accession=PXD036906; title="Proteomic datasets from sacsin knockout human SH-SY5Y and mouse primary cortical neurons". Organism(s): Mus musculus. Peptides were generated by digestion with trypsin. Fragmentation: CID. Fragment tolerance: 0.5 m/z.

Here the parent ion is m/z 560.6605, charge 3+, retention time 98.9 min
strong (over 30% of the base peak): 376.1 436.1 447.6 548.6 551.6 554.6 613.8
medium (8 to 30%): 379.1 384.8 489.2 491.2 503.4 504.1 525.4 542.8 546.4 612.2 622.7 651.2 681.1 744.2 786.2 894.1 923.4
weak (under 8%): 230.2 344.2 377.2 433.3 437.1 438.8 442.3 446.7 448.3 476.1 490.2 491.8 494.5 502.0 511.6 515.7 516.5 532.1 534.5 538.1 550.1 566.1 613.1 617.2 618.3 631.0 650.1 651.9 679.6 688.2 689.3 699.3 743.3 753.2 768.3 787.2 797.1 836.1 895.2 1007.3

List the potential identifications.
[TMT6plex]-VLGLSSPFTLGGFR, 99%

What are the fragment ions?
y3+ (379.1); y4+ (436.1); y4+ isotope (437.1); y8++ (447.6); y9++ (491.2); b8++ (515.7); y5-NH3+ (532.1); p-H2O+++ (554.6); b4+ (612.2); b10-H2O++ (613.8); b10++ (622.7); y6+ (650.1); b11++ (651.2); b5+ (699.3); b13-H2O++ (744.2); b6-H2O+ (768.3); b6+ (786.2); b6+ isotope (787.2); y8+ (894.1); y8+ isotope (895.2)